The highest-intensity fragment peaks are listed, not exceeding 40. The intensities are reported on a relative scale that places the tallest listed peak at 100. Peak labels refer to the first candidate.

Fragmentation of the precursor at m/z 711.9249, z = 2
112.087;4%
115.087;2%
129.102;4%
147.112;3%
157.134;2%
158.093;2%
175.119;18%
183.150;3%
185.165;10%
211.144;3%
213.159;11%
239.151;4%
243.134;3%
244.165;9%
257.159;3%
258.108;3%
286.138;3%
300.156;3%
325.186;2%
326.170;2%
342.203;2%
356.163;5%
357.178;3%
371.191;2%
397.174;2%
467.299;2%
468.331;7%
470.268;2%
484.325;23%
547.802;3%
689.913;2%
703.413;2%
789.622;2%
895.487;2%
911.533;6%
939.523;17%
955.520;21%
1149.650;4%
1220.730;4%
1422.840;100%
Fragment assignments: 175.119 = y1 +R; 484.325 = y4 +PLV; 955.520 = y9; 213.159 = b2 +VL; 468.331 = b4 +VR; 939.523 = b9; 470.268 = b9++; 1149.650 = b11 +PL; 158.093 = y1-NH3; 257.159 = y2-NH3; 467.299 = y4-NH3; 547.802 = y10-NH3++; 185.165 = a2; 911.533 = a9; 703.413 = prec-NH3++; 1422.840 = prec; 183.150 = internal-PL-CO; 211.144 = internal-PL; 112.087 = immonium R-NH3
Top candidate: VLVRPSGTEPLVR - 90%
PTMs: none
Calculated mass: 1421.8354 Da
Precursor error: -0.1 ppm
Explained intensity: 79%
Bond coverage: 5 of 12
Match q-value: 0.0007
From protein: Phosphoglucosamine mutase (glmM, A0A0B6APV2)
Location: 407-419
Organism: Priestia megaterium
Stretches of unproven order: V1-L2, V3-R4, P5-E9, P10-L11

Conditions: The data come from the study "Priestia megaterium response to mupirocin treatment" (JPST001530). Taxonomy: Priestia megaterium NBRC 15308 = ATCC 14581. Proteomic analysis of Priestia megaterium cells on a Q Exactive mass spectrometer. Sample details: strain: NBRC 15308 (ATCC 14581). Digestion: trypsin. Mass spectrometer used: Q Exactive.